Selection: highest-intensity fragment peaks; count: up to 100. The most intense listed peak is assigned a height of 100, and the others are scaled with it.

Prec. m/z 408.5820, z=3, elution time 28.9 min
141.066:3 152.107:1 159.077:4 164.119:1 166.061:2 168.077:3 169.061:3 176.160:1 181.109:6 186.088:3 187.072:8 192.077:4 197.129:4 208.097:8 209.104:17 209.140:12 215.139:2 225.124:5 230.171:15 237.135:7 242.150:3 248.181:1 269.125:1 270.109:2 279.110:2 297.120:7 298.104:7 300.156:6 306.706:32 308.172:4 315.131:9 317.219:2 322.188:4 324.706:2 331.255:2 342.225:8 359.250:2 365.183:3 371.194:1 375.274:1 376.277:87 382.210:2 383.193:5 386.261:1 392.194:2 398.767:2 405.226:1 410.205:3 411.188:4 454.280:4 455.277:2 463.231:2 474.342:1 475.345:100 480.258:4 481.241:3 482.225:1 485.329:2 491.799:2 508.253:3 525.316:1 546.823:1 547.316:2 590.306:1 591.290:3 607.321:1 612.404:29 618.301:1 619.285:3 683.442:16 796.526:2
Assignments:
159.08,internal GE-CO
169.06,internal GE-H2O
181.11,internal AH-CO
186.09,internal QG
187.07,internal GE
209.10,internal AH
209.14,internal HV-CO
225.12,b2-NH3
230.17,intact tag
237.14,internal HV
242.15,b2
297.12,internal QGE-H2O
300.16,internal GEI
306.71,y3++
308.17,internal AHV
315.13,internal QGE
322.19,internal IAH
342.23,y4++
359.25,y1-NH3
371.19,internal GEIA
376.28,y1
398.77,y5++
410.21,b4-H2O
411.19,b4-NH3
454.28,y6-H2O++
475.35,y2
491.80,y7++
546.82,y8-H2O++
547.32,y8-NH3++
612.40,y3
683.44,y4
796.53,y5
Peptide candidates:
  LQGEIAHVK[TMT6plex], 0.99
PTMs: a TMT 6/10/11-plex tag on K9
Formula: C52[13C]4H95N14[15N]O15
Calculated monoisotopic mass: 1222.7237 Da
Mass error: +0.4 ppm
Explained intensity: 81%
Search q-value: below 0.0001
Source protein: Keratin, type II cytoskeletal 2 epidermal (KRT2, P35908)
Position in protein: 406-414
Taxon: Homo sapiens
Precursor neutral mass: 1222.724 Da

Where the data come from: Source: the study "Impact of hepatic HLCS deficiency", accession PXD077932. The sample was obtained from Mus musculus. Recorded for this sample: run type: fraction series; material: liver; genotype: Hlcs floxed; time: 24 h fasted; tmt mix: eGFP-injected control and iCre-injected Hlcs liver knockout; fraction: 20. Digestion enzyme: trypsin. MS/MS on Orbitrap Fusion Lumos, fragmentation by HCD.